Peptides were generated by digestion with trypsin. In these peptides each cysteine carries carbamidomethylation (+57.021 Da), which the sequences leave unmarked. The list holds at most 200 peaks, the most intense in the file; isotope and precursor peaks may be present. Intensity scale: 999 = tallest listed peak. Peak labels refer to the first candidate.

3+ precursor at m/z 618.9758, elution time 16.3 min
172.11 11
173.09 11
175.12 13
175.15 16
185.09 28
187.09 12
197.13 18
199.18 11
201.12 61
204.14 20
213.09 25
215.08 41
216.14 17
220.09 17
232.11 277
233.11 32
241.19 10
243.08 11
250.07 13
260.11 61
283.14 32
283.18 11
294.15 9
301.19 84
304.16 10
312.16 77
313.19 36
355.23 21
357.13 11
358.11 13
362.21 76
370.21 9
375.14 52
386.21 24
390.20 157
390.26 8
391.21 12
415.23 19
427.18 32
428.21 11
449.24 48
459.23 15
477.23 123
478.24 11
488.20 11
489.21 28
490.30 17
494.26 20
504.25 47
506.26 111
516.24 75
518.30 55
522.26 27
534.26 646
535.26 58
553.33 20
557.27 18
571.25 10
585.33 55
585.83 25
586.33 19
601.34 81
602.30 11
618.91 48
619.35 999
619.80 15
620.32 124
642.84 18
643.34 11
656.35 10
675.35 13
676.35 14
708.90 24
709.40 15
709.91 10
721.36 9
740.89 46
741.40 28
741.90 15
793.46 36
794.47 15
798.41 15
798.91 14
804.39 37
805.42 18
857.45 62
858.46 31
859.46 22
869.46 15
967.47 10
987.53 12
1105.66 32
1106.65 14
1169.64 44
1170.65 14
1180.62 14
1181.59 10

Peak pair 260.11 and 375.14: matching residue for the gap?
Taking the difference yields 115.03, in agreement with aspartate (D), residue mass 115.03.

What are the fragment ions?
204.14 -> y(2); 301.19 -> y(3); 415.23 -> y(4); 857.45 -> y(8); 1169.64 -> y(11); 585.33 -> y(11)²⁺; 642.84 -> y(12)²⁺; 740.89 -> y(14)²⁺; 494.26 -> y(14)³⁺; 798.41 -> y(15)²⁺; 260.11 -> b(2); 375.14 -> b(3); 571.25 -> b(5); 283.18 -> y(3)-H2O; 793.46 -> y(8)-CH4SO; 708.90 -> y(14)-CH4SO²⁺; 357.13 -> b(3)-H2O; 232.11 -> a(2); 312.16 -> internal VDP; 313.19 -> internal PSK; 427.18 -> internal DPVD; 557.27 -> internal PVM[Oxidation]VN; 656.35 -> internal PSKPVM[Oxidation]; 233.11 -> a(2)+i; 585.83 -> y(11)²⁺+i; 586.33 -> y(11)²⁺+2i; 709.40 -> y(14)-CH4SO²⁺+i; 794.47 -> y(8)-CH4SO+i; 798.91 -> y(15)²⁺+i; 858.46 -> y(8)+i; 859.46 -> y(8)+2i; 1170.65 -> y(11)+i

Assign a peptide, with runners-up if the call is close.
  CVDPVDPSKPVM[Oxidation]VNPGK [confident]